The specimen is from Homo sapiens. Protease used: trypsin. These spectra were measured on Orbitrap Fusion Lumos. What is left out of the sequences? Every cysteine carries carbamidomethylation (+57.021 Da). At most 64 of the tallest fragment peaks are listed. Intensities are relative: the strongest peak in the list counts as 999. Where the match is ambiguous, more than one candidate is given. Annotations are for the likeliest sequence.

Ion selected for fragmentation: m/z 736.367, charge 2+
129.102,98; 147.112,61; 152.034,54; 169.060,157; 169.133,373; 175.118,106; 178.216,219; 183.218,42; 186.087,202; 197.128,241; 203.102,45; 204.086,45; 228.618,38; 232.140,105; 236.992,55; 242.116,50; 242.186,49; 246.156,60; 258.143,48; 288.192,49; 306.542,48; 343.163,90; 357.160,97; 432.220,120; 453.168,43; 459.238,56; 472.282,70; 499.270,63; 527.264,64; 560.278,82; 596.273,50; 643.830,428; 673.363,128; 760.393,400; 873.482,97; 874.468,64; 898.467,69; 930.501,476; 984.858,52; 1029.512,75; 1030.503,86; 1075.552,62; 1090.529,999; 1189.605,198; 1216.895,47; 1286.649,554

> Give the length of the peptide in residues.
It contains 14 residues.

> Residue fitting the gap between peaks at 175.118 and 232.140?
The gap equals 57.022 and corresponds to glycine (G), which has a residue mass of 57.021.

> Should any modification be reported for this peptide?
No reportable modification.

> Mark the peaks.
175.118: y1; 232.140: y2; 432.220: y4; 560.278: y5; 673.363: y6; 760.393: y7; 873.482: y8; 930.501: y9; 1090.529: y10; 1189.605: y11; 1286.649: y12; 643.830: y12^2; 186.087: b2; 169.060: b2-17; 169.133: PV-28 internal; 197.128: PV internal; 258.143: GLS internal; 357.160: PVC internal; 527.264: PVCGL internal

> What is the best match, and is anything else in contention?
GQPVCGLSLQAEGR
Confidence: very high

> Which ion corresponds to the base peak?
The signal at m/z 1090.529 corresponds to y10, namely the last 10 residues (CGLSLQAEGR), charge 1+.